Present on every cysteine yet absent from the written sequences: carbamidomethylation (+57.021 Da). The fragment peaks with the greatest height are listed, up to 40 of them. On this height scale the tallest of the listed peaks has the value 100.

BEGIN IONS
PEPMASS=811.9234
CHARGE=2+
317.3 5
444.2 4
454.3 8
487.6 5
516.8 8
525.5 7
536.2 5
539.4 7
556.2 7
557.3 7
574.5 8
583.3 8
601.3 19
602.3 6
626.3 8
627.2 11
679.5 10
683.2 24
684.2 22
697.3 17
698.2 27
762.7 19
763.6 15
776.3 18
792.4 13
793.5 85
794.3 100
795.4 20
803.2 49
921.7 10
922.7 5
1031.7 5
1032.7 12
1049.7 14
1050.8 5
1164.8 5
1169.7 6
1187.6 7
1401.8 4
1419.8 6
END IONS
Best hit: unassigned
Measured neutral mass: 1621.832 Da

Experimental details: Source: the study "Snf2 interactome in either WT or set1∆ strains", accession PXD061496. The analysed material came from Saccharomyces cerevisiae. Sample conditions: material: Snf2-GFP affinity purification; extract: GFP nanobody pull-down, in-gel trypsin digest. Peptides were produced with trypsin as the protease. Acquisition instrument: Orbitrap Fusion. MS2 resolution: low (0.5 m/z tolerance).